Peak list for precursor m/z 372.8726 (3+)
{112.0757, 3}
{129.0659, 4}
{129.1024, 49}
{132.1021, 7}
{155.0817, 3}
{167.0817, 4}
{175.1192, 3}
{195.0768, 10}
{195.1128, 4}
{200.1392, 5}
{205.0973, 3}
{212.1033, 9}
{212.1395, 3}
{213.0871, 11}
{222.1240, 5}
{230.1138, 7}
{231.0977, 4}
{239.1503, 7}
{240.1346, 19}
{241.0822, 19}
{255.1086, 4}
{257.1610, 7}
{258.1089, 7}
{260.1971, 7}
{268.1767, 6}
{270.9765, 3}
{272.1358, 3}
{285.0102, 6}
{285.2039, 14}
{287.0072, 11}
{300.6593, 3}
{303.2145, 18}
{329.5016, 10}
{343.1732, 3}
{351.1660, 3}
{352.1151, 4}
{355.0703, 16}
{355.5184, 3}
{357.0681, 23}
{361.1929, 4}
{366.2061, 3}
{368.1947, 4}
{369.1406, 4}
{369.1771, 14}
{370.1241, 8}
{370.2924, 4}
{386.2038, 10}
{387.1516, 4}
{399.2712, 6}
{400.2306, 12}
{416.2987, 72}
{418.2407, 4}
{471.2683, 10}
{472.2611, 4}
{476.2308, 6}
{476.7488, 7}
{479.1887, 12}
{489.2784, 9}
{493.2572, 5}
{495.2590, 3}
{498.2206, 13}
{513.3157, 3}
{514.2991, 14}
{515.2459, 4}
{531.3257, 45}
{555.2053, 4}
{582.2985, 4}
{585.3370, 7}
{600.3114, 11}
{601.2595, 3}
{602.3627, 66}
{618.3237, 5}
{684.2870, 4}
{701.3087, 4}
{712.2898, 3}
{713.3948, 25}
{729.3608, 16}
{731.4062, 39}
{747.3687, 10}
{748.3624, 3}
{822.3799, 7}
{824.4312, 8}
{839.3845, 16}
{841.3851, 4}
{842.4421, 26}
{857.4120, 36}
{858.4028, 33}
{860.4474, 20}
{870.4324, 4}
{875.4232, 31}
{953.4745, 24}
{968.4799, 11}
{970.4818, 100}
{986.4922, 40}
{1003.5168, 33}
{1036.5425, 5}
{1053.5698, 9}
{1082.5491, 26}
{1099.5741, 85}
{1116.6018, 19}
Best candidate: KQEEADRKL
Match confidence: very high
Other contenders: n/a
Mods: none; Elemental formula: C46H81N15O17; Monoisotopic mass: 1115.5935 Da; Precursor mass error: +2.2 ppm; Intensity explained: 42%; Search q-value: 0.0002; From protein: Caldesmon (CALD1, Q05682); Protein's organism: Homo sapiens; Observed mass: 1115.596 Da
Peak assignments: y(1) at 132.10 | y(2) at 260.20 | y(3) at 416.30 | y(4) at 531.33 | y(5) at 602.36 | y(6) at 731.41 | y(6)^2 at 366.21 | y(7) at 860.45 | b(2) at 257.16 | b(3) at 386.20 | b(4) at 515.25 | b(6) at 701.31 | b(7) at 857.41 | b(8)^2 at 493.26 | y(3)-17 at 399.27 | y(3)-17^2 at 200.14 | y(4)-18 at 513.32 | y(4)-17 at 514.30 | y(5)-17 at 585.34 | y(6)-18 at 713.39 | y(7)-18 at 842.44 | b(2)-18 at 239.15 | b(2)-17 at 240.13 | b(3)-18 at 368.19 | b(3)-17 at 369.18 | b(4)-17 at 498.22 | b(6)-17 at 684.29 | b(8)-17 at 968.48 | precursor at 1116.60 | QE-28 internal at 230.11 | QE internal at 258.11 | DR internal at 272.14 | RK internal at 285.20 | ADR internal at 343.17 | QEE-18 internal at 369.14 | QEE internal at 387.15 | DRK internal at 400.23 | ADRK internal at 471.27

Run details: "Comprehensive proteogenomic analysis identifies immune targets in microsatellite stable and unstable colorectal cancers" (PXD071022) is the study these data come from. Organism: Homo sapiens. Recorded for this sample: material: primary tumor tissue (colon); clinical group: gastrointestinal stromal tumor; extract: HLA class I peptides (W6/32 immunoprecipitation). Sample preparation did not include digestion with a protease. Instrument used: Orbitrap Ascend.